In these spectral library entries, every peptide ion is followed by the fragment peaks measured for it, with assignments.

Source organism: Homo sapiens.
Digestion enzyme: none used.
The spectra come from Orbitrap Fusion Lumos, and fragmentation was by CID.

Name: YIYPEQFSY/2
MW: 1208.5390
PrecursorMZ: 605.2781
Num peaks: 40
178.253 111
178.262 659
182.081 54 y1
249.159 75 a2
269.114 149 y2
277.154 184 b2
299.138 999
327.134 794
395.197 161
416.182 418 y3
438.263 607
440.217 590 b3
442.161 128
490.198 127
506.240 53
522.259 55
525.290 55
544.239 181 y4
562.806 196
582.234 125
582.532 62
583.229 143
587.099 65
587.320 215
616.955 91
618.493 64
639.708 161
649.718 137
666.312 137 b5
721.279 70
770.336 997 y6
794.372 679 b6
834.426 140
884.343 874
915.390 125 y7-18
941.442 226 b7
988.531 58
1011.459 66
1028.472 511 b8
1047.406 426
ID confidence: 0.99

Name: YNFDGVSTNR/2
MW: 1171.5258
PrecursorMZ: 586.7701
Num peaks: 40
178.262 25
233.092 59
261.087 75 b2-17
278.113 353 b2
289.162 35 y2
380.160 23
390.210 121 y3
408.154 20 b3-17
425.182 113 b3
441.220 34
448.217 27 y8(2+)
451.198 21
477.242 999 y4
502.298 24
505.240 20 y9(2+)
523.182 88 b4-17
540.208 170 b4
560.247 24
560.744 27
568.760 46
569.254 126
577.766 20 parent-18(2+)
578.262 67 parent-17(2+)
633.268 51
633.331 474 y6
634.260 23
651.278 66
661.262 50
668.306 21 a6
678.289 24 b6-18
679.273 243 b6-17
696.300 170 b6
730.347 21 y7-18
748.359 472 y7
766.306 21 b7-17
783.333 24 b7
877.417 51 y8-18
895.428 754 y8
1009.472 36 y9
1020.439 22
ID confidence: 0.99

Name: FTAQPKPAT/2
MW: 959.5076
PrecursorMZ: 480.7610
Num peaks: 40
151.080 40
151.087 62
176.107 135
178.254 71
178.264 168
200.102 39 internal AQ
221.129 119 a2
231.113 64 b2-18
249.123 282 b2
270.144 44 y3-18
288.155 83 y3
302.150 158 b3-18
310.175 46
318.147 55
337.186 56 b6(2+)
356.703 49 y7(2+)
380.230 110
395.697 319
398.711 80 y8-17(2+)
430.209 75 b4-18
448.219 468 b4
448.751 37
462.752 49
463.241 64
464.489 69
464.741 68
464.991 82
495.292 101 y5-18
513.303 999 y5
527.294 60
624.337 97 y6-17
641.362 76 y6
643.352 168
653.270 43
673.369 92 b6
694.385 38 y7-18
712.399 453 y7
790.388 94
823.431 44
841.458 100 b8
ID confidence: 0.99

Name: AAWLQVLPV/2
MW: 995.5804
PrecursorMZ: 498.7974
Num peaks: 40
151.080 195
151.091 153
178.262 235
215.139 712 y2
325.162 56
328.223 659 y3
334.169 225
398.254 52
427.291 116 y4
432.250 60
442.245 124 b4
444.310 147
452.270 55
460.306 50
462.321 401
463.197 82
463.233 61
463.266 49
464.337 217
472.269 76
480.224 155
480.301 202
481.167 53
481.208 162
481.239 250
481.275 298
481.338 50
481.373 305
534.255 121
536.256 230
555.351 134 y5
570.304 180 b5
611.373 89
629.383 71
668.436 51 y6
669.373 645 b6
715.353 52
759.377 65
765.432 60 b7-17
782.457 999 b7
ID confidence: 0.99